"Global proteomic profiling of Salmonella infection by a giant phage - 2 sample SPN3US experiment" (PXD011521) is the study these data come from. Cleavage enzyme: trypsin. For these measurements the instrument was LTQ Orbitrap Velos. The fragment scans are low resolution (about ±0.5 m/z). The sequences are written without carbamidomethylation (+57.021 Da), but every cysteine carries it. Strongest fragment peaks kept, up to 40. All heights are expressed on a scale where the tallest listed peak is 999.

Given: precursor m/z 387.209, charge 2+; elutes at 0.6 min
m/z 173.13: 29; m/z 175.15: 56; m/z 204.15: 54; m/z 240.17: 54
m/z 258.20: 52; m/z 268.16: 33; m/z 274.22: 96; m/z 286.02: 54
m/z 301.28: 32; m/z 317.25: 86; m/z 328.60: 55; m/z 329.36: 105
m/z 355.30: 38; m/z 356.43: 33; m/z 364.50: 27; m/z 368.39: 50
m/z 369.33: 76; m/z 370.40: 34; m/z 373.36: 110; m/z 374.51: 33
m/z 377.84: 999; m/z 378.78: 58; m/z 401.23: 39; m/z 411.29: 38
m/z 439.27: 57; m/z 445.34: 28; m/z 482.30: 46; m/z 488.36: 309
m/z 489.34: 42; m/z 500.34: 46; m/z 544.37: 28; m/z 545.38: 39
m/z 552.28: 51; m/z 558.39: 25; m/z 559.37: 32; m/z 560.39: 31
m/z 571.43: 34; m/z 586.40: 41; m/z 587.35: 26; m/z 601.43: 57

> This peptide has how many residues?
7 residues.

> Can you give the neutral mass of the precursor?
Applying (m/z − 1.00728) × 2 yields 772.403 Da.

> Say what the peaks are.
175.15 (y1 +R), 274.22 (y2 +V), 373.36 (y3 +V), 488.36 (y4 +D), 401.23 (b4), 500.34 (b5 +V), 355.30 (y3-H2O), 268.16 (b3-H2O), 482.30 (b5-H2O), 258.20 (a3), 377.84 (p-H2O(2+)), 374.51 (y3 M+1), 489.34 (y4 M+1)

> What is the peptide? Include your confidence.
DAVDVVR, confident, 99%

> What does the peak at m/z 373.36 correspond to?
m/z 373.36 corresponds to y3, i.e. the last 3 residues (VVR), charge 1+.

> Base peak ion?
The ion p-H2O(2+) gives the peak at m/z 377.84; it corresponds to the whole peptide after loss of water.